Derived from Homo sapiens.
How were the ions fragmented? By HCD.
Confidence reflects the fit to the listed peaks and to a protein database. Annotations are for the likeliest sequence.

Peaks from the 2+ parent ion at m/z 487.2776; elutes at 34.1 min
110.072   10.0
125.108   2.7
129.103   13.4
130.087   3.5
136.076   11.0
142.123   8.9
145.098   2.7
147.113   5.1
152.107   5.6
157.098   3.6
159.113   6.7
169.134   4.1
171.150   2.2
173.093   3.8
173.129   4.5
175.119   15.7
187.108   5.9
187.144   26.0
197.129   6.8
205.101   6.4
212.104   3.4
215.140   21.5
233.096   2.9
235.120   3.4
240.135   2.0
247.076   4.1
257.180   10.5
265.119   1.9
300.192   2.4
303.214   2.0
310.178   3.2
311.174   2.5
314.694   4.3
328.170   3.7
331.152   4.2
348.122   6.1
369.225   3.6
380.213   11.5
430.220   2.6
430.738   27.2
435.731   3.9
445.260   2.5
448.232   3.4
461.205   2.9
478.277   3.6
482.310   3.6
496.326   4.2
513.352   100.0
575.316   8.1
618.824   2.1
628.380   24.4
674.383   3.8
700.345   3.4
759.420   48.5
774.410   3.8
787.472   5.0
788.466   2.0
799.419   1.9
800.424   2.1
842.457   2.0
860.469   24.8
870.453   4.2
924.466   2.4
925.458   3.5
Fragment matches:
175.119,y1
303.214,y2
513.352,y4
257.180,y4 2+
628.380,y5
314.694,y5 2+
759.420,y6
380.213,y6 2+
860.469,y7
430.738,y7 2+
215.140,b2
461.205,b4
496.326,y4-NH3
842.457,y7-H2O
197.129,b2-H2O
328.170,b3-H2O
187.144,a2
478.277,precursor-H2O 2+
205.101,int. TM-CO
233.096,int. TM
247.076,int. MD
348.122,int. TMD
Leading candidate: LTMDPIKR
Certainty: 0.99
Other candidates: -
Modifications: none
Chemical formula: C42H76N12O12S
Calculated monoisotopic mass: 972.5426 Da
Mass error: -2.0 ppm
Source protein: Cyclin-dependent kinase 8 (CDK8, P49336)
Protein positions: 316-323
Neutral mass: 972.541 Da
Residues whose order the peaks leave open: P5-I6